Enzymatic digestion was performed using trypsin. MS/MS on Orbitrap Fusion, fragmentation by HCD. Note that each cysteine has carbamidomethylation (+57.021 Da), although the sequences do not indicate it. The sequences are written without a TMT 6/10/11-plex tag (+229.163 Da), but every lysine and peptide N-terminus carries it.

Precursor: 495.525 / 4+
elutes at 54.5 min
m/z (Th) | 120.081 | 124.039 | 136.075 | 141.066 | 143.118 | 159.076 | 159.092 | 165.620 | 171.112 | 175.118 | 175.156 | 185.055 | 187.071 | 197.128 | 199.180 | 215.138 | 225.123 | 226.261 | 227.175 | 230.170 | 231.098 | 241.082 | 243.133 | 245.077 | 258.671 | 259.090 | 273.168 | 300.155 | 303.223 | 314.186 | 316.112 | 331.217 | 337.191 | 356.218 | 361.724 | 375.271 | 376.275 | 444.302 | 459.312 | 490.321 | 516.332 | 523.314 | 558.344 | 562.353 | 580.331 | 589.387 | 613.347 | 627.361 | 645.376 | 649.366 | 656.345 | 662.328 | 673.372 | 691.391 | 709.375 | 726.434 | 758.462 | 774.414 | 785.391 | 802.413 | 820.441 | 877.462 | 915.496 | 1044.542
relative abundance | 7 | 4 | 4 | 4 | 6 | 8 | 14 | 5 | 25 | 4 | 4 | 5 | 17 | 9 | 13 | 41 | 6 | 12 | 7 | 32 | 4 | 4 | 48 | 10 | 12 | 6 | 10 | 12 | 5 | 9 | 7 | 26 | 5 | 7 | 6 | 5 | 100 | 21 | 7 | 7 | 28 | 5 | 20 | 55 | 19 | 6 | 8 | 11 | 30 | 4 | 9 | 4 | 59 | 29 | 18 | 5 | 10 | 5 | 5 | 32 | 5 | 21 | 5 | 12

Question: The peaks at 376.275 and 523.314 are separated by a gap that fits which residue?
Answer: The observed gap, 147.039, agrees with the residue mass of methionine (M) with oxidation, 147.035.

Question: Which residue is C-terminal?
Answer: K, that is, lysine.

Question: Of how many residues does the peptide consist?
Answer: 13 residues.

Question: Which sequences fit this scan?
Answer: TLNDELEIIEGM(ox)K - very high

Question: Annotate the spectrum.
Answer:
mz,ion
230.170,cleaved tag
300.155,int(IEG)
303.223,a1
331.217,b1
356.218,int(LEI)
376.275,y1
444.302,b2
459.312,y2-CH4SO
516.332,y3-CH4SO
523.314,y2
558.344,b3
580.331,y3
645.376,a4
656.345,b4-NH3
673.372,b4
709.375,y4
758.462,y5-CH4SO
774.414,a5
785.391,b5-NH3
802.413,b5
915.496,b6
1044.542,b7

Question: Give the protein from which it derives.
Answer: 60 kDa heat shock protein, mitochondrial (HSPD1, P10809), residues 206 to 218.